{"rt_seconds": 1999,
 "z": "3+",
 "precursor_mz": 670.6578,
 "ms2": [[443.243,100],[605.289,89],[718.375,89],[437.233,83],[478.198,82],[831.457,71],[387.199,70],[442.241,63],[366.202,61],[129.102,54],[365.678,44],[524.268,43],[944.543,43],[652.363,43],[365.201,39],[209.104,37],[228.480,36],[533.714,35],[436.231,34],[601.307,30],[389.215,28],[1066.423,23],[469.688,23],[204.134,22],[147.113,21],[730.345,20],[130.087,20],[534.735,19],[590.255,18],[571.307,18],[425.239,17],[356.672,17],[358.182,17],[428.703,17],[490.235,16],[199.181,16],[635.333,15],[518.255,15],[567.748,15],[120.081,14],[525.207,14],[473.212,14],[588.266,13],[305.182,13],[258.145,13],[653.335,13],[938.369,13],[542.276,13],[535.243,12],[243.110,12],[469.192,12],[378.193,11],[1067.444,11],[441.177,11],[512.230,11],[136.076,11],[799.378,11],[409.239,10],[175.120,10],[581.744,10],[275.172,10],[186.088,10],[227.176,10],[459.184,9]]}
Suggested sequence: SNRDKEC[Trioxidation]GQLLISENQK (prob. 90%)
Formula: C79H136N26O33S; Calculated mass: 2008.9484 Da; Precursor neutral mass: 2008.952 Da; Residues whose order the peaks leave open: S1-R3
Peak annotations:
y1-H2O 129.102
y1-NH3 130.087
y1 147.113
y2-NH3 258.145
y2 275.172
b6-H2O^2 356.672
b3 358.182
b6^2 365.678
y3 389.215
b7^2 441.177
internal SENQ 459.184
b8^2 469.688
b4 473.212
y4 518.255
b9-NH3^2 525.207
b9^2 533.714
b10-NH3^2 581.744
y5-NH3 588.266
b10^2 590.255
b5 601.307
y5 605.289
y6 718.375
b6 730.345
y7 831.457
b8 938.369
y8 944.543
b9 1066.423

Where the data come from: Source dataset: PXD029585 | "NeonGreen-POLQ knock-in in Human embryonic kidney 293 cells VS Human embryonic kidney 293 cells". The biological source of the sample is Homo sapiens. Sample conditions: strain: HEK-293T; material: nuclear extract; extract: mNeonGreen-Trap immunoprecipitation. Protein cleavage by trypsin. Acquisition: HCD on Orbitrap Exploris 480.